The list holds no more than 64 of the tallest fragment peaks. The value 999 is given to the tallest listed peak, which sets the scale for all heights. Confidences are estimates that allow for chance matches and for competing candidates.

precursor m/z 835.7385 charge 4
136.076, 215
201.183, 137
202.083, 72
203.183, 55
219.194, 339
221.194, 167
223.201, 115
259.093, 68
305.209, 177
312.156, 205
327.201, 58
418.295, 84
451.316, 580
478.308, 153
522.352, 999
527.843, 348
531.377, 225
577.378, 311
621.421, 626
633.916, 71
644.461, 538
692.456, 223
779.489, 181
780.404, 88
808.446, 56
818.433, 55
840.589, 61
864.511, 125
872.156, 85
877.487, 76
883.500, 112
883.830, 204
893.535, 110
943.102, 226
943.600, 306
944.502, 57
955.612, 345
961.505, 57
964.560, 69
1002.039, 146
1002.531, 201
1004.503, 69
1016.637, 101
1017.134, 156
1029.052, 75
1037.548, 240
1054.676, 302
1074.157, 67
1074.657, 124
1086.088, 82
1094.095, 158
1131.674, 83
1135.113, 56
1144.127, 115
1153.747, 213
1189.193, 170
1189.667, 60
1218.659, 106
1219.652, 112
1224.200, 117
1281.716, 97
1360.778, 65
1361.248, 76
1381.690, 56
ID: [iTRAQ8plex]-LILPVDVVLADK[iTRAQ8plex]FDNDANSAVAK[iTRAQ8plex] (high)
Modified residues: an iTRAQ 8-plex tag on the N-terminus, an iTRAQ 8-plex tag on K12 and an iTRAQ 8-plex tag on K23 | Precursor error: +0.9 ppm | Cleavages seen: 19 of 22 | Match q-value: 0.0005 | Measured neutral mass: 3338.925 Da | Residues the ladder does not order: P4-V5, D11-K12, N15-D16
Marked peaks:
136.076, 215 (?)
201.183, 137 (?)
202.083, 72 (NS internal)
203.183, 55 (?)
219.194, 339 (?)
221.194, 167 (?)
223.201, 115 (?)
259.093, 68 (?)
305.209, 177 (whole tag)
312.156, 205 (PVD internal)
327.201, 58 (?)
418.295, 84 (b(1))
451.316, 580 (y(1))
478.308, 153 (?)
522.352, 999 (y(2))
527.843, 348 (?)
531.377, 225 (b(2))
577.378, 311 (?)
621.421, 626 (y(3))
633.916, 71 (?)
644.461, 538 (b(3))
692.456, 223 (y(4))
779.489, 181 (y(5))
780.404, 88 (?)
808.446, 56 (?)
818.433, 55 (?)
840.589, 61 (b(5))
864.511, 125 (?)
872.156, 85 (?)
877.487, 76 (?)
883.500, 112 (?)
883.830, 204 (?)
893.535, 110 (y(6))
943.102, 226 (b(12) 2+)
943.600, 306 (b(12) 2+ iso1)
944.502, 57 (?)
955.612, 345 (b(6))
961.505, 57 (?)
964.560, 69 (y(7))
1002.039, 146 (y(13) 2+)
1002.531, 201 (?)
1004.503, 69 (?)
1016.637, 101 (b(13) 2+)
1017.134, 156 (b(13) 2+ iso1)
1029.052, 75 (y(14)-NH3 2+)
1037.548, 240 (y(14) 2+)
1054.676, 302 (b(7))
1074.157, 67 (b(14) 2+)
1074.657, 124 (b(14) 2+ iso1)
1086.088, 82 (?)
1094.095, 158 (y(15) 2+)
1131.674, 83 (?)
1135.113, 56 (y(16)-NH3 2+)
1144.127, 115 (?)
1153.747, 213 (b(8))
1189.193, 170 (?)
1189.667, 60 (?)
1218.659, 106 (?)
1219.652, 112 (?)
1224.200, 117 (b(17) 2+)
1281.716, 97 (?)
1360.778, 65 (?)
1361.248, 76 (?)
1381.690, 56 (?)

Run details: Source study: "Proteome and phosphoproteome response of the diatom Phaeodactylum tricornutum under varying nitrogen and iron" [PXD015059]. Biological source: Phaeodactylum tricornutum. The digest was prepared with trypsin. Recorded on LTQ Orbitrap Velos.